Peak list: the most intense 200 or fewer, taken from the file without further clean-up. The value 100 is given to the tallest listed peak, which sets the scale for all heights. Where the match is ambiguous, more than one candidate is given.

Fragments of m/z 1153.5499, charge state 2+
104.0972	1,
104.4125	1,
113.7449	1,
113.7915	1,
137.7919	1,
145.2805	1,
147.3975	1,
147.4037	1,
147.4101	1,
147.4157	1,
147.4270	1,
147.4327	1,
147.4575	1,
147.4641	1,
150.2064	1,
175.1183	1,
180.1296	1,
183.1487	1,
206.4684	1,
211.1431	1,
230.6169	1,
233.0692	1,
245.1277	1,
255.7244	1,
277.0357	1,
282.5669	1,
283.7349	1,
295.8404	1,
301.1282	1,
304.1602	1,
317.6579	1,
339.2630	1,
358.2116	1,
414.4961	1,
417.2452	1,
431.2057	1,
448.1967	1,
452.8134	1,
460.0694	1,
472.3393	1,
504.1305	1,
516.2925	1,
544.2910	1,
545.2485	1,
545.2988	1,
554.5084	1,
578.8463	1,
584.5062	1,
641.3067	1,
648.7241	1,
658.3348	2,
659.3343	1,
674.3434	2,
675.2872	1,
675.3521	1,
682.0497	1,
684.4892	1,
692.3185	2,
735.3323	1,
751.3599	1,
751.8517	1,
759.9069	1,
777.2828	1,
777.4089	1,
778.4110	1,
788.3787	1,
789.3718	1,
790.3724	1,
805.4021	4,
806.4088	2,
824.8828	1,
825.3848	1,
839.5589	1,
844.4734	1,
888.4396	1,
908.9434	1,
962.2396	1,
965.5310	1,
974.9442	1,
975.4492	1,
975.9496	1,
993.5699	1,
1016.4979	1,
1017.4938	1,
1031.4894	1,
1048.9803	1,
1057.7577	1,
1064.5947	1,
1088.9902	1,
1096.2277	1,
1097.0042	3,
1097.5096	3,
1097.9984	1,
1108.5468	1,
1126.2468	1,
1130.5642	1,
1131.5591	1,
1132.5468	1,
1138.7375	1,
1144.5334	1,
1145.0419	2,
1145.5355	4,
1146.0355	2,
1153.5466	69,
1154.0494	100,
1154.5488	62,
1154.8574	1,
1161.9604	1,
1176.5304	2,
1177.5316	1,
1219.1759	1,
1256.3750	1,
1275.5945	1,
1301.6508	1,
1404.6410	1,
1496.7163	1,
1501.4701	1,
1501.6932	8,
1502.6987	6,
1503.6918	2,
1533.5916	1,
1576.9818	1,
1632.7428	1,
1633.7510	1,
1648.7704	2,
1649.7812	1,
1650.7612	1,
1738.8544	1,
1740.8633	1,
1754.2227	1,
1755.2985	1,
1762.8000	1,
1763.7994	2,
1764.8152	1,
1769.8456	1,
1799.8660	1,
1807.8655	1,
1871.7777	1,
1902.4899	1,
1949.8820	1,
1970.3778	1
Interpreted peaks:
175.1183  y1
304.1602  y2
417.2452  y3
545.2988  y4
674.3434  y5
789.3718  y6
888.4396  y7
1016.4979  y8
1176.5304  y9
1275.5945  y10
1404.6410  y11
1501.6932  y12
1648.7704  y13
824.8828  y13^2+
1762.8000  y14
974.9442  y15^2+
1097.0042  y17^2+
211.1431  b2
358.2116  b3
544.2910  b4
658.3348  b5
805.4021  b6
1031.4894  b8
1130.5642  b9
1632.7428  b13
641.3067  b5-17
788.3787  b6-17
183.1487  a2
516.2925  a4
777.4089  a6
1144.5334  precursor-18^2+
1145.0419  precursor-17^2+
1153.5466  precursor^2+
245.1277  int(PF)
301.1282  int(WN)
431.2057  int(PFW)
448.1967  int(FWN)
545.2485  int(PFWN)
692.3185  int(PFWNF)
659.3343  b5 iso1
675.3521  y5 iso1
778.4110  a6 iso1
790.3724  y6 iso1
806.4088  b6 iso1
825.3848  y13^2+ iso1
975.4492  y15^2+ iso1
975.9496  y15^2+ iso2
1017.4938  y8 iso1
1097.5096  y17^2+ iso1
1131.5591  b9 iso1
1145.5355  precursor-17^2+ iso1
1146.0355  precursor-17^2+ iso2
1154.0494  precursor^2+ iso1
1154.5488  precursor^2+ iso2
1177.5316  y9 iso1
1502.6987  y12 iso1
1503.6918  y12 iso2
1633.7510  b13 iso1
1649.7812  y13 iso1
1763.7994  y14 iso1
1764.8152  y14 iso2
Match: IPFWNFPEVC[Carbamidomethyl]QVDEQIER
Conf.: 99%
PTMs: carbamidomethylation on C10
Elemental formula: C105H152N26O31S
Calculated monoisotopic mass: 2305.0838 Da
Mass error: +0.6 ppm
Measured neutral mass: 2305.085 Da

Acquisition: Conditions of this sample: run type: standard. Precursor fragmentation: HCD. The peptides are synthetic standards.